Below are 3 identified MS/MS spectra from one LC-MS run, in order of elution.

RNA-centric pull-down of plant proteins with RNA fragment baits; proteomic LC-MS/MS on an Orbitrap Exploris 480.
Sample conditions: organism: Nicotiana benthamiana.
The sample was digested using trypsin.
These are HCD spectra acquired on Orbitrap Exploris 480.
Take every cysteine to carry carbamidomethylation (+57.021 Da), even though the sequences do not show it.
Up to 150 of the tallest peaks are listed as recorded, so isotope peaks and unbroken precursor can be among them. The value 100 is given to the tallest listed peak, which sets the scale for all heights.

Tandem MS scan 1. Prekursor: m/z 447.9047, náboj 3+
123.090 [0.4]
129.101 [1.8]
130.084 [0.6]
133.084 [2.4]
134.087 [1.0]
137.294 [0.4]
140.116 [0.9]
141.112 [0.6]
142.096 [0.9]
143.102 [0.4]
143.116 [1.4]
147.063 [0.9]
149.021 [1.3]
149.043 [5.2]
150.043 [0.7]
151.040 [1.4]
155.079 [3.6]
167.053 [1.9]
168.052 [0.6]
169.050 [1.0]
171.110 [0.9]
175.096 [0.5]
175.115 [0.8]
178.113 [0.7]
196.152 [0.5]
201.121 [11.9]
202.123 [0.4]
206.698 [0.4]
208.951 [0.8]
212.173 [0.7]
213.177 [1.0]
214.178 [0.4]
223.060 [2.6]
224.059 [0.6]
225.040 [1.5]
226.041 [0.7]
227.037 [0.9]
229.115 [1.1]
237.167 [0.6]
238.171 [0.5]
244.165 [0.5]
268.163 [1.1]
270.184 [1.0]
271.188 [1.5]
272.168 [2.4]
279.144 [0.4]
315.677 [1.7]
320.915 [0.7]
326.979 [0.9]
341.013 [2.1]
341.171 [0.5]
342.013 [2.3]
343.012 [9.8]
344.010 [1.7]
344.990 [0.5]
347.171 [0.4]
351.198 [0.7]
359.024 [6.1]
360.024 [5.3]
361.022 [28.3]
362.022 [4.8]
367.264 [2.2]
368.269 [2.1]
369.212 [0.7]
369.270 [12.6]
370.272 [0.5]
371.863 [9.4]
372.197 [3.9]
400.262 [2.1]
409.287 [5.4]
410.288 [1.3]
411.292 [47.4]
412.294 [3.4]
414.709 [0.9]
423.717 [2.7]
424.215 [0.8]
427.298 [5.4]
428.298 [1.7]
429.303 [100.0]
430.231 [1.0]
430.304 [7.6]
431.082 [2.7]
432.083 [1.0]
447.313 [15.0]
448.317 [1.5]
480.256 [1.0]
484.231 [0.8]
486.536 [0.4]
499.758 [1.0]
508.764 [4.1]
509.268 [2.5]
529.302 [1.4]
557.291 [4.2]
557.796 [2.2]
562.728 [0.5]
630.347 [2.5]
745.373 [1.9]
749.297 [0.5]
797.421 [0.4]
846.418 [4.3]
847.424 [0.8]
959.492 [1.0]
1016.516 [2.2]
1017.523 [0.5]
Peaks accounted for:
| m/z | ion |
|---|---|
| 201.121 | a2 |
| 371.863 | y10+++ |
| 846.418 | y7 |
| 557.291 | y10++ |
| 508.764 | y9++ |
| 372.197 | y10+++ isotope |
| 423.717 | y7++ |
| 509.268 | y9++ isotope |
| 630.347 | y5 |
| 272.168 | y2 |
| 1016.516 | y9 |
| 557.796 | y10++ isotope |
| 400.262 | y3 |
| 745.373 | y6 |
| 315.677 | y5++ |
| 529.302 | y4 |
| 229.115 | b2 |
| 480.256 | y8++ |
| 959.492 | y8 |
| 499.758 | y9-H2O++ |
| 414.709 | y7-H2O++ |
| 847.424 | y7 isotope |
| 424.215 | y7++ isotope |
| 175.115 | y1 |
| 1017.523 | y9 isotope |
| 202.123 | a2 isotope |
Matches:
1. DLPGLTDTEKPR	90%
Chemical formula: C57H96N16O21 | Error: -1.0 ppm | Matched intensity: 17%

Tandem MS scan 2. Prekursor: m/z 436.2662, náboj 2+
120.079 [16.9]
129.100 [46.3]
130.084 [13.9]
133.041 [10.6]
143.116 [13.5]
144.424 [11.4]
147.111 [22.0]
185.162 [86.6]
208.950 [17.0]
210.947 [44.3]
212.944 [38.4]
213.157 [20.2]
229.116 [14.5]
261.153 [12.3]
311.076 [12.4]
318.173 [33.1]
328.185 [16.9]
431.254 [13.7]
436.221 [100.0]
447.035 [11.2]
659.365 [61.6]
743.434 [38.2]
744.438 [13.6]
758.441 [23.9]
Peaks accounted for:
| m/z | ion |
|---|---|
| 185.162 | a2 |
| 659.365 | y6 |
| 129.100 | y1-H2O |
| 318.173 | y3 |
| 758.441 | y7 |
| 147.111 | y1 |
| 213.157 | b2 |
| 328.185 | b3 |
| 229.116 | int(DI) |
| 130.084 | y1-NH3 |
| 431.254 | y4 |
| 261.153 | y2 |
Matches:
1. IVDIIGNK	85%
2. IVDLIGNK	10%
Leucine and isoleucine cannot be told apart here.
Chemical formula: C39H70N10O12 | Error: +0.4 ppm | Matched intensity: 53%

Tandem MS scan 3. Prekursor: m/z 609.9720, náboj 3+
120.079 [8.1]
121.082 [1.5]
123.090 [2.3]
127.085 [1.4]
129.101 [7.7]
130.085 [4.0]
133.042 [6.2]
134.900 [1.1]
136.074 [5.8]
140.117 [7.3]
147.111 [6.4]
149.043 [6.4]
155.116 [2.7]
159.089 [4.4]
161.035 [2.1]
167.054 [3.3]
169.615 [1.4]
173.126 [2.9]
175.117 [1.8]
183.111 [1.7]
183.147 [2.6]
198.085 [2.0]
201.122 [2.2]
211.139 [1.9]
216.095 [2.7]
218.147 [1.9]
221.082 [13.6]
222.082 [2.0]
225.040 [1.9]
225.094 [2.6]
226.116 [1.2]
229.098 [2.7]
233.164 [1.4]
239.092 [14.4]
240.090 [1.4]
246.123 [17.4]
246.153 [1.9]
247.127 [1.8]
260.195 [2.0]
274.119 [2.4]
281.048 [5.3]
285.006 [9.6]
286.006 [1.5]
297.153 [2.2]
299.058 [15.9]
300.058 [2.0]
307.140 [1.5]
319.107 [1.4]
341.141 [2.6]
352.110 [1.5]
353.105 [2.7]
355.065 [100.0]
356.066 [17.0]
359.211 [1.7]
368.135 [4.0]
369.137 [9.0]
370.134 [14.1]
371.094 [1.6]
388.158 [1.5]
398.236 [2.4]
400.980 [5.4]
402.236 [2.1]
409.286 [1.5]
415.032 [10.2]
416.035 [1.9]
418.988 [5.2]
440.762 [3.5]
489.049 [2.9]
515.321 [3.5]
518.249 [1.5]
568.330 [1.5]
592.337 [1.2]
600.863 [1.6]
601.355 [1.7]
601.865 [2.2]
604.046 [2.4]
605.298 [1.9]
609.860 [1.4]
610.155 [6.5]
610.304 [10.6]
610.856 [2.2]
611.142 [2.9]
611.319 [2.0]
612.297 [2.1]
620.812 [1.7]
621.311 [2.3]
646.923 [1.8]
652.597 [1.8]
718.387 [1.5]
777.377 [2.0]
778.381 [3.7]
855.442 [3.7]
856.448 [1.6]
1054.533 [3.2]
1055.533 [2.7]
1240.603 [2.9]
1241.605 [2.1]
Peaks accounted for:
| m/z | ion |
|---|---|
| 246.123 | a2 |
| 129.101 | y1-H2O |
| 147.111 | y1 |
| 133.042 | a1 |
| 159.089 | immonium W |
| 130.085 | y1-NH3 |
| 855.442 | y7 |
| 1054.533 | y9 |
| 1240.603 | y10 |
| 1055.533 | y9 isotope |
| 274.119 | b2 |
| 621.311 | y10++ isotope |
| 1241.605 | y10 isotope |
| 612.297 | b10++ |
| 260.195 | y2 |
| 605.298 | y5 |
| 247.127 | a2 isotope |
| 620.812 | y10++ |
| 856.448 | y7 isotope |
| 718.387 | y6 |
| 388.158 | b3 |
Matches:
1. CLNTVWAQHLSEELK	90%
Chemical formula: C80H126N22O25S | Error: -2.4 ppm | Matched intensity: 17%